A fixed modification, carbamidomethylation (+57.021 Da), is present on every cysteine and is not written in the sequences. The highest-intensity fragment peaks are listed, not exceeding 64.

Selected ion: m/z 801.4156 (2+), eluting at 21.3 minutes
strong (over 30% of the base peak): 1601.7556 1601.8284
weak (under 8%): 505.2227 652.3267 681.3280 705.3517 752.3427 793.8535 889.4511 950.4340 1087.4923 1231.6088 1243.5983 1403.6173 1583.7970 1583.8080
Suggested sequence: KIEGVADIRDESNR, 0.60
Fragment assignments:
ion	m/z
b13-H2O++	705.3517
y7+	889.4511
y11+	1231.6088
p+	1601.8284

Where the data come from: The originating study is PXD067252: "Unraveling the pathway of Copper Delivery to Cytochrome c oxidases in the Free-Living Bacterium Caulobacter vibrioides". The sample comes from Caulobacter vibrioides NA1000. Sample details: strain: NA1000; material: whole cells. Proteolysis: trypsin. The instrument in this experiment was timsTOF Pro.